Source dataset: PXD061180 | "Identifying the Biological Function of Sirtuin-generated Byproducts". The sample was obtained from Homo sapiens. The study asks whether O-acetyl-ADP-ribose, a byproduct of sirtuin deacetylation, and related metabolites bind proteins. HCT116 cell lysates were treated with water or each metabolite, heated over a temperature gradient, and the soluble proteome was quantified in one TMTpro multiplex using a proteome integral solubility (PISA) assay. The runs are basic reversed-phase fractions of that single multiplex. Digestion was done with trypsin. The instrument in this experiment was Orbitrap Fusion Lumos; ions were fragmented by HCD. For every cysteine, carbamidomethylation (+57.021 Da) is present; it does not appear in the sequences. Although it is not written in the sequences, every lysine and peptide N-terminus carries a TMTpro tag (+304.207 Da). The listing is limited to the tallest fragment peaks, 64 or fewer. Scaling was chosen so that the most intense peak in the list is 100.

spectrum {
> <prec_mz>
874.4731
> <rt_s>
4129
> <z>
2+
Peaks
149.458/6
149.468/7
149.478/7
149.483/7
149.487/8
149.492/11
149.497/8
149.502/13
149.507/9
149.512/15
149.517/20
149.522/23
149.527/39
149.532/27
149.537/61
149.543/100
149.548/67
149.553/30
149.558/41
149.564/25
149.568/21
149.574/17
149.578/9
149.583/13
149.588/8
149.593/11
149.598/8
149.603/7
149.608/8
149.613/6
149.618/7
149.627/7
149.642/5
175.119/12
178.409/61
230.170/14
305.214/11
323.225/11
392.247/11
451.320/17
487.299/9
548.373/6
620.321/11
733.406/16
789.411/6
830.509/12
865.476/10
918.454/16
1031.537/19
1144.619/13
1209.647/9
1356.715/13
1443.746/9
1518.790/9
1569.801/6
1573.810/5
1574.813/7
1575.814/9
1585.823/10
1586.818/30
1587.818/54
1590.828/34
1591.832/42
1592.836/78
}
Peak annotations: y1 +R 175.12 | y7 830.51 | y10 +SYE 1209.65 | y11 +F 1356.72 | b1 +S 392.25 | b4 +FSY 789.41 | b5 +E 918.45 | b6 +L 1031.54 | b7 +I 1144.62 | p-H2O^2+ 865.48 | intact tag 305.21
First choice: SFSYELILQSTR, probability 75%; alternatively something else, probability 25%
Precursor neutral mass: 1746.932 Da